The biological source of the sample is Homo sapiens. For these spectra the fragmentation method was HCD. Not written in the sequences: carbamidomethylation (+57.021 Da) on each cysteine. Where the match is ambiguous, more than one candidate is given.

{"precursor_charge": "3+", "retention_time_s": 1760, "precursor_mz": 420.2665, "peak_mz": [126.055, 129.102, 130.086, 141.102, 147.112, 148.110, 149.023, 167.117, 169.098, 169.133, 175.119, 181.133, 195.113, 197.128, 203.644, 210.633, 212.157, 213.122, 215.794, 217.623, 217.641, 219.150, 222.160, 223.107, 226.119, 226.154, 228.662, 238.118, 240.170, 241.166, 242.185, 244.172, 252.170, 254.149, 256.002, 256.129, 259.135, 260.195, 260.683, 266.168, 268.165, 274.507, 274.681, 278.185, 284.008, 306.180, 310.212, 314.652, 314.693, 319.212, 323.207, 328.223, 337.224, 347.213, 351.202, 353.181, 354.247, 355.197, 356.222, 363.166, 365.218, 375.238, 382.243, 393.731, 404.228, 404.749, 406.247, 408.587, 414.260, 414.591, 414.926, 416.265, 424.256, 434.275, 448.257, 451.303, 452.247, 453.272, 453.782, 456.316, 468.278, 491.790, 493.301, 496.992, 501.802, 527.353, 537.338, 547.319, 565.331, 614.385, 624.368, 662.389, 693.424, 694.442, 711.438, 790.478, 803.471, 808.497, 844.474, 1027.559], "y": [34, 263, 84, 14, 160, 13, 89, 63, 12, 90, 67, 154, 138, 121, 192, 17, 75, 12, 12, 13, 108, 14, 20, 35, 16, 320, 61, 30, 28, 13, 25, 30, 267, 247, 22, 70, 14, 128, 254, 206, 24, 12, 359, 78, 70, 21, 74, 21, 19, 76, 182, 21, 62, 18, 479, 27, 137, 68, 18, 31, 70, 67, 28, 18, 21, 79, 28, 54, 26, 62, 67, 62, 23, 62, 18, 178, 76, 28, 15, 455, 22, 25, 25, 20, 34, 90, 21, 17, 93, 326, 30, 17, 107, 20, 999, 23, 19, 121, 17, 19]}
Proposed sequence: KKPPPPSAPVIK
Est. probability: 0.99
Molecular formula: C60H103N15O14 | Bonds covered: 9 of 11 | From protein: SH3 domain-containing kinase-binding protein 1 (SH3KBP1, Q96B97) | Residues the ladder does not order: P9-V10
Labelled peaks:
129.10  b2(2+)
130.09  y1-NH3
141.10  internal AP-CO
147.11  y1
167.12  internal PP-CO
169.10  internal AP
169.13  internal PV-CO
195.11  internal PP
197.13  internal PV
217.64  b4-NH3(2+)
226.15  b4(2+)
228.66  y4(2+)
238.12  internal PSA-H2O
240.17  b2-NH3
242.19  y2-H2O
256.13  internal PSA
260.20  y2
266.17  b5-NH3(2+)
268.17  internal APV
274.68  b5(2+)
310.21  internal PVI
314.69  b6-NH3(2+)
323.21  b6(2+)
337.22  b3-NH3
353.18  internal PPSA
354.25  b3
355.20  internal SAPV
356.22  y7(2+)
393.73  b8-NH3(2+)
404.75  y8(2+)
414.26  p-H2O(3+)
414.59  p-NH3(3+)
414.93  p-NH3(3+) isotope
434.28  b4-NH3
451.30  b4
452.25  internal PSAPV
453.27  y9(2+)
456.32  y4
491.79  b10-NH3(2+)
501.80  y10(2+)
527.35  y5
565.33  internal PSAPVI
614.39  y6
693.42  y7-H2O
711.44  y7
790.48  y8-H2O
803.47  b8
808.50  y8